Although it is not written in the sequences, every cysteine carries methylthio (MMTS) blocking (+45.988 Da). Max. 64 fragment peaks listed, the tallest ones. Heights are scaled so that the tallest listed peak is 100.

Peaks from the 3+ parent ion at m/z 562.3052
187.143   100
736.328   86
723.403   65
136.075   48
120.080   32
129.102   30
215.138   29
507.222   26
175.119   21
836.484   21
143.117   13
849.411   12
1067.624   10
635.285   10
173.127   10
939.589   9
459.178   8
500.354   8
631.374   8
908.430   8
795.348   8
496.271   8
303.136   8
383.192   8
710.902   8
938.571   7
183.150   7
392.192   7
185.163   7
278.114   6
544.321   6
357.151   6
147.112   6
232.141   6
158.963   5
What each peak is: {"y1+ +K": 147.112, "y3+ +NM": 392.192, "y4+ +D": 507.222, "y5+ +Q": 635.285, "y6+ +T": 736.328, "y7+ +I": 849.411, "b5+": 496.271, "b7+ +LN": 723.403, "b8+ +I": 836.484, "y1-H2O+": 129.102, "a2+": 183.150, "internal PIGD": 383.192, "internal TQDN": 459.178}
Possible identities:
1. IPIGDLNIITQDNMK (prob. 99%)
Modifications: none; Molecular formula: C73H125N19O24S; Calculated monoisotopic mass: 1683.8866 Da; Organism: Saccharomyces cerevisiae; Observed mass: 1683.894 Da; Residues the ladder does not order: I1-D5, L6-N7, N13-M14

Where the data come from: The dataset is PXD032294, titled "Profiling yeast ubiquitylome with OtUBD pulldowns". The sample was taken from Saccharomyces cerevisiae. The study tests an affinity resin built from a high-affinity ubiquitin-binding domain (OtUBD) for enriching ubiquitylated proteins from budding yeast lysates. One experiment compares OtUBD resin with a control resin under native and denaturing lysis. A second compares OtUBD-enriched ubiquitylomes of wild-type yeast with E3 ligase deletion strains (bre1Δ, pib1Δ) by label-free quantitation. Experimental condition: material: whole cell lysate, affinity pulldown eluate; medium: YPD; time: mid-exponential phase. The proteins had been digested by trypsin. Source instrument: Q Exactive.